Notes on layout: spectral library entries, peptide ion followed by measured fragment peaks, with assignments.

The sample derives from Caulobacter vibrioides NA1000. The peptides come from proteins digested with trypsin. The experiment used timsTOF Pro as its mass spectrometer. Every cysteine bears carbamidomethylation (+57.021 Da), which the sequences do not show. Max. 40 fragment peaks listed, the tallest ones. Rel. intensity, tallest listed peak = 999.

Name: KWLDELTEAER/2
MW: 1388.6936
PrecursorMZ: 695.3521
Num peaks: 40
265.174 17
270.161 33
287.136 17 y(2)-NH3
298.152 50 b(2)-NH3
329.127 30
358.158 17 internal-LDE
359.161 27
387.216 18
400.264 28 a(3)
402.213 17
428.193 18
429.271 29
444.203 18
451.176 18
538.764 16
543.292 44 b(4)
558.799 18
576.805 18
596.319 19
605.288 45 y(5)
638.794 19
661.991 18
691.019 19
697.019 21
718.376 22 y(6)
742.372 19
744.220 17
760.332 17
835.426 17
848.420 20
870.451 36
930.699 19
962.435 58 y(8)
1015.508 18 b(8)
1075.530 143 y(9)
1131.499 17
1238.629 19
1261.611 90 y(10)
1261.640 24
1389.700 999 precursor
Match confidence: confident

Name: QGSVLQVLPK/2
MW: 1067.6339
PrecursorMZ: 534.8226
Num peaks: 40
225.150 52
242.149 48 internal-LQ
244.165 458 y(2)
255.107 46 b(3)-H2O
309.156 139
327.164 314
337.148 80
341.216 287 internal-VLQ
355.162 240 b(4)-NH3
357.248 230 y(3)
439.279 71
440.248 81
454.299 62 internal-LQVL
456.317 181 y(4)
467.262 116 b(5)-H2O
468.245 272 b(5)-NH3
484.283 60
509.308 57
538.345 75
566.323 50
566.366 32
567.349 70 y(5)-NH3
578.289 56
584.336 42
584.378 488 y(5)
595.318 320 b(6)-H2O
596.302 142 b(6)-NH3
613.325 38 b(6)
622.375 49
666.388 78
680.427 56 y(6)-NH3
694.388 364 b(7)-H2O
695.370 156 b(7)-NH3
697.460 540 y(6)
780.500 37
796.520 66 y(7)
807.470 264 b(8)-H2O
883.559 119 y(8)
940.582 153 y(9)
1050.630 999
Match confidence: confident

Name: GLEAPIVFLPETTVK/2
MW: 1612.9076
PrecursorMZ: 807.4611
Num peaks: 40
236.070 32
282.212 33
300.153 356 b(3)
310.212 50 internal-PIV
343.196 27 a(4)
371.188 66 b(4)
371.198 70
383.256 29
439.257 32
448.280 35 y(4)
458.286 38
468.246 62 b(5)
490.190 30
516.317 28
537.315 60
553.326 27
570.363 61 internal-PIVFL
581.325 83 b(6)
639.346 35
642.265 28
652.386 27
663.330 56
674.371 436 y(6)
680.393 96 b(7)
681.406 64
707.419 27
769.437 43 y(7)-H2O
787.460 150 y(7)
803.648 27
809.406 41
827.465 96 b(8)
925.439 86
934.523 374 y(8)
934.553 42
940.543 27 b(9)
1033.592 248 y(9)
1138.048 27
1243.728 999 y(11)
1314.768 171 y(12)
1614.906 41
Match confidence: confident

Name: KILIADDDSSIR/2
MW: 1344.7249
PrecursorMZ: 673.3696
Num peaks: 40
226.181 26
242.183 43 b(2)
284.144 25
314.184 23
338.244 29 b(3)-NH3
355.176 21
355.269 53 b(3)
357.157 30
400.183 27
415.153 22
433.125 28
440.369 69
457.210 22
462.269 75 y(4)
468.352 104 b(4)
486.141 25
512.404 55
517.296 63
520.245 21
537.247 21
540.393 22
552.784 51 y(10)(2+)
594.275 22
615.308 25
615.823 21
624.336 25
650.842 27
666.375 60
692.319 135 y(6)
717.419 32
789.434 32
807.348 110 y(7)
878.386 266 y(8)
965.489 20
991.473 209 y(9)
1104.559 282 y(10)
1104.909 21
1107.550 25
1217.642 54 y(11)
1345.735 999 precursor
Match confidence: confident